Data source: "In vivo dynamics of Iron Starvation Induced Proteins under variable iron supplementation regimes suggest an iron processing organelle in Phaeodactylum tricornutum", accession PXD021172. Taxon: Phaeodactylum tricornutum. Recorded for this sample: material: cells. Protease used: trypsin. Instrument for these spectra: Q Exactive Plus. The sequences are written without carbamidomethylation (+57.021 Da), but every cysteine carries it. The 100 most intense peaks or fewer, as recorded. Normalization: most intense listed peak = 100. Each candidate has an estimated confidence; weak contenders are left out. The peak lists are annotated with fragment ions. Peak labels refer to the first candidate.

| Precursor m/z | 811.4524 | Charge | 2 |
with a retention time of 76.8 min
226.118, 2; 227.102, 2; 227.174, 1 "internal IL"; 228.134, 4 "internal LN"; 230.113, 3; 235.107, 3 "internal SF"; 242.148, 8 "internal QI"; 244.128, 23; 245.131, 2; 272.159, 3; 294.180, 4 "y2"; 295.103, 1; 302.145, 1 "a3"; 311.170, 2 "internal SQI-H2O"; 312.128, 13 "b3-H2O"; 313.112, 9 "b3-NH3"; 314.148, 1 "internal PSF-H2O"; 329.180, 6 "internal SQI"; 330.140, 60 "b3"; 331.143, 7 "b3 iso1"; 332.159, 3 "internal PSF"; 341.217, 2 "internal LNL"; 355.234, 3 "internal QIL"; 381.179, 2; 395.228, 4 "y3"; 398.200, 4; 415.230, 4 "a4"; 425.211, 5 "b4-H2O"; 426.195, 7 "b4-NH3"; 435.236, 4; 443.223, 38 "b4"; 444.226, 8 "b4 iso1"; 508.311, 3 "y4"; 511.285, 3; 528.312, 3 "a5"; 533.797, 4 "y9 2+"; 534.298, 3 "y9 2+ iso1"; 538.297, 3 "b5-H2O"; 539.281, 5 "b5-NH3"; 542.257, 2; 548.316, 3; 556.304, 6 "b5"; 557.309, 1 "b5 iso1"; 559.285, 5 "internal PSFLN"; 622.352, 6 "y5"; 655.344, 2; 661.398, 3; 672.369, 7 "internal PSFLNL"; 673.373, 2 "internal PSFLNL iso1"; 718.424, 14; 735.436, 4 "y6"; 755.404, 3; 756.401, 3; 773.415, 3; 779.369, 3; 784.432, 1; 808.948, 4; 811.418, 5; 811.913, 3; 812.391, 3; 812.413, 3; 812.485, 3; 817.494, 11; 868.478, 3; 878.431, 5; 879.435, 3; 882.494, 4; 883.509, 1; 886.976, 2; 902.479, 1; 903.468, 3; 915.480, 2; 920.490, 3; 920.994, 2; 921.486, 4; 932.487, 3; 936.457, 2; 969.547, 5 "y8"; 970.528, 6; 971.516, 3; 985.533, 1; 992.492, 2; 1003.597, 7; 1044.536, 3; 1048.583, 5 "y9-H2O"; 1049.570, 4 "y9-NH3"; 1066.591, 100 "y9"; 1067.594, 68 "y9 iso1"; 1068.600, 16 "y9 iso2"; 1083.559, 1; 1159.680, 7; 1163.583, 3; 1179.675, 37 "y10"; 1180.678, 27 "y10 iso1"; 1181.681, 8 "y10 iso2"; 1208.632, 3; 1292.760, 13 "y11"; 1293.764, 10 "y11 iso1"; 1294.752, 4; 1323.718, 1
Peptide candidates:
  NSQILPSFLNLTFK, 0.99
Modifications: none; Error: +1.7 ppm; Matched intensity: 73%; Backbone bonds with an ion: 9 of 13; Neutral mass: 1620.890 Da; Order not fixed by the main ion series: N1-Q3, S7-F8, F13-K14